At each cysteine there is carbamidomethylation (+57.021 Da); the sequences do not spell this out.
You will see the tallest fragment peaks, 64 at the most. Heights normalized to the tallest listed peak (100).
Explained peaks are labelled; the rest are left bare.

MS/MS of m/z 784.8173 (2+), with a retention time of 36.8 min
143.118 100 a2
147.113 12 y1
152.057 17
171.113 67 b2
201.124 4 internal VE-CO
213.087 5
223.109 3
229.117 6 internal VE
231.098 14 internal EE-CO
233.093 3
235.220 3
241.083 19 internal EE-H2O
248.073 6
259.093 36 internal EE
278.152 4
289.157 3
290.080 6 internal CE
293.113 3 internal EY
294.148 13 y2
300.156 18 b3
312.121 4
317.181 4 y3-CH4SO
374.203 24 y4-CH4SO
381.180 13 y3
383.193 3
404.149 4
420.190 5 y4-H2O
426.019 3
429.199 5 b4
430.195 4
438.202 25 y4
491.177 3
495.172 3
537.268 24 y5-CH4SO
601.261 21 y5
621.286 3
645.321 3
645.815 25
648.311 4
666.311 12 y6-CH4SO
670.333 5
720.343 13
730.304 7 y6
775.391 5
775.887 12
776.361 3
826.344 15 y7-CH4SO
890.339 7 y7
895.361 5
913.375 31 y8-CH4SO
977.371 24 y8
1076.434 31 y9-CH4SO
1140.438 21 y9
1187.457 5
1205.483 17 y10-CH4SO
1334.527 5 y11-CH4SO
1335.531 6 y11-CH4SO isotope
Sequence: AVEEYSCEYGSM[Oxidation]K (99%)
Modified residues: oxidation on M12
Formula: C65H97N15O26S2
Bond coverage: 11 of 12
From protein: Solute carrier family 25 member 3 (SLC25A3, F7D0U2)
Location: 95-107
Protein's organism: Equus caballus
Specificity: one end was not made by the enzyme
Residues the ladder does not order: A1-V2

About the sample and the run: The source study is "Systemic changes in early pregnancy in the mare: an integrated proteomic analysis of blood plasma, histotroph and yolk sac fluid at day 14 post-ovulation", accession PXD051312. Taxon: Equus caballus. The proteins underwent trypsin digestion. Which fragmentation method? HCD.